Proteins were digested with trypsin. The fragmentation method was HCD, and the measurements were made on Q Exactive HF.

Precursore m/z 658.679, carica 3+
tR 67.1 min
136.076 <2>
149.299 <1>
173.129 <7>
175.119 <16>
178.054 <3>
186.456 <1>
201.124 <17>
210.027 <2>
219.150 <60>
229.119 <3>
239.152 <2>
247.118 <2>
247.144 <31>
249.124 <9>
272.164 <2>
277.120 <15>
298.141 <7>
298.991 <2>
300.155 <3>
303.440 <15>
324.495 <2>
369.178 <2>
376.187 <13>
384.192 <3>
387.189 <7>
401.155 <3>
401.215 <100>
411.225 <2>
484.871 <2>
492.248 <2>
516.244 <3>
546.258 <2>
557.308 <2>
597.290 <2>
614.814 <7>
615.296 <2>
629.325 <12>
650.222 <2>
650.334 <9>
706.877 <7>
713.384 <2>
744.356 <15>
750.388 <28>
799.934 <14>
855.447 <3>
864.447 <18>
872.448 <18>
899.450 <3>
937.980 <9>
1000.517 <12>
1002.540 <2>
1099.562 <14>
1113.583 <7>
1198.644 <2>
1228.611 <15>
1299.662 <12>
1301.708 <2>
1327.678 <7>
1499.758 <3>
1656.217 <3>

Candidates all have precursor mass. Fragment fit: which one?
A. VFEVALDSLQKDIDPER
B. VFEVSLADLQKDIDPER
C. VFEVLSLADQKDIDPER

Candidate B, VFEVSLADLQKDIDPER. Matched b and y ions per candidate: 16 for A, 21 for B and 16 for C.

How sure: high
Assignments: y1 +R at 175.12, y3 +PE at 401.22, y4 +D at 516.24, y5 +I at 629.33, y6 +D at 744.36, y7 +K at 872.45, y8 +Q at 1000.52, y9 +L at 1113.58, y9^2 at 557.31, y10 +D at 1228.61, y10^2 at 614.81, y11 +A at 1299.66, y11^2 at 650.33, y12^2 +L at 706.88, y13 +S at 1499.76, y13^2 at 750.39, y14^2 +V at 799.93, y15^2 +E at 864.45, y16^2 +F at 937.98, b2 +VF at 247.14, b3 +E at 376.19, y3-17 at 384.19, y8-17^2 at 492.25, y15-18^2 at 855.45, b12-18 at 1327.68, a2 at 219.15, int(SL-28) at 173.13, int(SL) at 201.12, int(EV) at 229.12, int(FE-28) at 249.12, int(FE) at 277.12, int(LAD) at 300.16, int(SLAD) at 387.19